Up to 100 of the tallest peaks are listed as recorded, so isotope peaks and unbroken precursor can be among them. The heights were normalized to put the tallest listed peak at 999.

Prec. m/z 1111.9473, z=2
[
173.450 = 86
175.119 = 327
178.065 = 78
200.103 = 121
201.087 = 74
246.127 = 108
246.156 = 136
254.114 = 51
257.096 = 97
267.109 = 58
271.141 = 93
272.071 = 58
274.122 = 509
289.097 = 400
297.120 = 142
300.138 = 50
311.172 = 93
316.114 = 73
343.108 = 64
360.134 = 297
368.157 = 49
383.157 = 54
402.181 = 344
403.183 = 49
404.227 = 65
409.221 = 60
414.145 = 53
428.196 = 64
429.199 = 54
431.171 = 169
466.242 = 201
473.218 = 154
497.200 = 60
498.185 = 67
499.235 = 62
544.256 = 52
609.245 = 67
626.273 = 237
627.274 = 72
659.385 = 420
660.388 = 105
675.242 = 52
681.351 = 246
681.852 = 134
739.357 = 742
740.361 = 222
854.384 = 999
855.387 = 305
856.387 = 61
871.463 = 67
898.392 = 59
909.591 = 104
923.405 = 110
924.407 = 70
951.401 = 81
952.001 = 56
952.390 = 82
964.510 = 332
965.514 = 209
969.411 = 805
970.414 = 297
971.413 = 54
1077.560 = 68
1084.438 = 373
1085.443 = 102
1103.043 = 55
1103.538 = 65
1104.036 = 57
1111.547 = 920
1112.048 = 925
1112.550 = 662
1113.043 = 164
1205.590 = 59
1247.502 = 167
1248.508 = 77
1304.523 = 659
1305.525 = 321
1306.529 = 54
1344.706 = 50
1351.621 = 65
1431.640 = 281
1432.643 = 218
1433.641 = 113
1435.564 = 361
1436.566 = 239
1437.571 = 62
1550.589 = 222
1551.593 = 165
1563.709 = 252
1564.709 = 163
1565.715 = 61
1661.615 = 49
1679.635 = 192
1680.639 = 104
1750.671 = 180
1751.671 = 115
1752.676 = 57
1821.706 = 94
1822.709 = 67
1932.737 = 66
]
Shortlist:
- LC(+57.02)QAAEDMGYDN(+0.98)DIC(+57.02)GYAR [0.99]
Chemical formula: C90H135N25O35S3 | Monoisotopic mass: 2221.8715 Da | Precursor mass error: +3.9 ppm | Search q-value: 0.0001 | Protein: R-phenyllactate dehydratase, medium subunit (fldB, D5RC20) | Organism: Fusobacterium nucleatum
What each peak is:
- 175.119: y1
- 200.103: internal-QA
- 201.087: internal-AE
- 246.127: a2
- 246.156: y2
- 271.141: internal-QAA
- 274.122: b2
- 289.097: internal-C(+57.02)Q
- 316.114: internal-AED
- 360.134: internal-C(+57.02)QA
- 402.181: b3
- 403.183: b3 isotope
- 409.221: y3
- 431.171: internal-C(+57.02)QAA
- 466.242: y4
- 473.218: b4
- 544.256: b5
- 609.245: y5-NH3
- 626.273: y5
- 627.274: y5 isotope
- 739.357: y6
- 740.361: y6 isotope
- 854.384: y7
- 855.387: y7 isotope
- 856.387: y7 2nd isotope
- 951.401: y8-H2O
- 952.390: y8-NH3
- 969.411: y8
- 970.414: y8 isotope
- 971.413: y8 2nd isotope
- 1084.438: y9
- 1085.443: y9 isotope
- 1247.502: y10
- 1248.508: y10 isotope
- 1304.523: y11
- 1305.525: y11 isotope
- 1306.529: y11 2nd isotope
- 1435.564: y12
- 1436.566: y12 isotope
- 1437.571: y12 2nd isotope
- 1550.589: y13
- 1551.593: y13 isotope
- 1661.615: y14-H2O
- 1679.635: y14
- 1680.639: y14 isotope
- 1750.671: y15
- 1751.671: y15 isotope
- 1752.676: y15 2nd isotope
- 1821.706: y16
- 1822.709: y16 isotope
- 1932.737: y17-NH3

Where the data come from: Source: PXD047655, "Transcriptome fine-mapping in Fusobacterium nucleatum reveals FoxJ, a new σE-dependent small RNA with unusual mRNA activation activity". The sample was taken from Fusobacterium nucleatum subsp. nucleatum ATCC 23726. Recorded for this sample: strain: ATCC 23726; material: cells; genome: NZ_CP028109.1. The proteins underwent trypsin digestion. Measured on Orbitrap Fusion (HCD).